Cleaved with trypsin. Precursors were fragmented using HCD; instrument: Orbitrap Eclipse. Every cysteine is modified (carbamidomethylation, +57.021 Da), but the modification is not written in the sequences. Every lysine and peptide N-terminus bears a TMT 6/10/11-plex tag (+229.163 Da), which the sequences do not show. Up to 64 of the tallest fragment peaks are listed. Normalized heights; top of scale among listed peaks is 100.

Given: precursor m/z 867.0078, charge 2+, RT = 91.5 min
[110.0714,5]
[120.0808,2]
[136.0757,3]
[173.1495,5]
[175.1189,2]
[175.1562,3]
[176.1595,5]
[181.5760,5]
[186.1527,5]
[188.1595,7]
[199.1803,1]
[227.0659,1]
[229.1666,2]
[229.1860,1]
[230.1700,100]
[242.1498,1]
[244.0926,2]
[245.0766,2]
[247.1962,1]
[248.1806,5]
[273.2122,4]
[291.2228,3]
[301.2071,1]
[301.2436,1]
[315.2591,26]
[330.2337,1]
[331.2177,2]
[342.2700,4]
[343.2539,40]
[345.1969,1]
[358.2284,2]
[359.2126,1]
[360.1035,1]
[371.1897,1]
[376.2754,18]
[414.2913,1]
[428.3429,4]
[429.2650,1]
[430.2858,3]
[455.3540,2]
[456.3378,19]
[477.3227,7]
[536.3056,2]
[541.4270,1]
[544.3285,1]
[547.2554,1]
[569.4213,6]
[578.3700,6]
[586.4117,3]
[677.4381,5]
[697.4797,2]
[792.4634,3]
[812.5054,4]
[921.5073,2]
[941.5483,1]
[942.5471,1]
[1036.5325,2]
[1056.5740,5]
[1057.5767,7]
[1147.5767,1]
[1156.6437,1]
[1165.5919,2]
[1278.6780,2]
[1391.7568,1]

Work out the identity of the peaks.
376.28 y1 +K, 477.32 y2 +T, 578.37 y3 +T, 677.44 y4 +V, 792.46 y5 +D, 921.51 y6 +E, 1036.53 y7 +D, 343.25 b1 +I, 456.34 b2 +I, 569.42 b3 +L, 697.48 b4 +Q, 812.51 b5 +D, 941.55 b6 +E, 1056.57 b7 +D, 315.26 a1, 428.34 a2, 541.43 a3, 227.07 internal-DE-H2O, 242.15 internal-LQ, 244.09 internal-QD, 245.08 internal-DE, 360.10 internal-DED, 230.17 whole tag, 942.55 b6 isotope

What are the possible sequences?
#1 IILQDEDVTTK | 99%

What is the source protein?
Plexin-A1 (Plxna1, P70206), residues 1564 to 1574.